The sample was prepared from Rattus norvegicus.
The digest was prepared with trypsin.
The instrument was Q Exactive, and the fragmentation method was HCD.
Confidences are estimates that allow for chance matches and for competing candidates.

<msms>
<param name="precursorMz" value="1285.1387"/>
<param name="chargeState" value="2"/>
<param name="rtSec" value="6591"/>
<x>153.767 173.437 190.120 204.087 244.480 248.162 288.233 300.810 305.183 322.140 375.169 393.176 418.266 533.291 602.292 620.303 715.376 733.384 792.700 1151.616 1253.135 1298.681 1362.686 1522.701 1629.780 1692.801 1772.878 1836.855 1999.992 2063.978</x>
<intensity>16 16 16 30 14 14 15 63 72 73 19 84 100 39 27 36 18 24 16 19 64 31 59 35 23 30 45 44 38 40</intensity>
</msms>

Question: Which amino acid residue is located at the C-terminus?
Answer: Lysine, K.

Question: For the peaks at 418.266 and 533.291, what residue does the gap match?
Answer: The gap comes to 115.025. The residue that fits is aspartate (D), residue mass 115.027.

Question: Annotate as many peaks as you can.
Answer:
| m/z | ion |
|---|---|
| 248.162 | y2 +TK |
| 305.183 | y3 +G |
| 418.266 | y4 +L |
| 533.291 | y5 +D |
| 1151.616 | y10 |
| 1362.686 | y12 +PN |
| 1522.701 | y13 +C[Carbamidomethyl] |
| 1692.801 | y15 +GI |
| 1836.855 | y17 +GS |
| 2063.978 | y20 +GGL |
| 322.140 | b3 +SAY |
| 393.176 | b4 +A |
| 620.303 | b7 +LGG |
| 733.384 | b8 +L |
| 1772.878 | y17-CH4SO |
| 1999.992 | y20-CH4SO |
| 375.169 | b4-H2O |
| 602.292 | b7-H2O |
| 715.376 | b8-H2O |
| 1253.135 | precursor-CH4SO(2+) |

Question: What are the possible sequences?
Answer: SAYALGGLGSGIC[Carbamidomethyl]PNKETLM[Oxidation]DLGTK [very strong, 99%]

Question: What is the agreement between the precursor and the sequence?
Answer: The deviation from the calculated m/z of 1285.1355 is +2.5 ppm.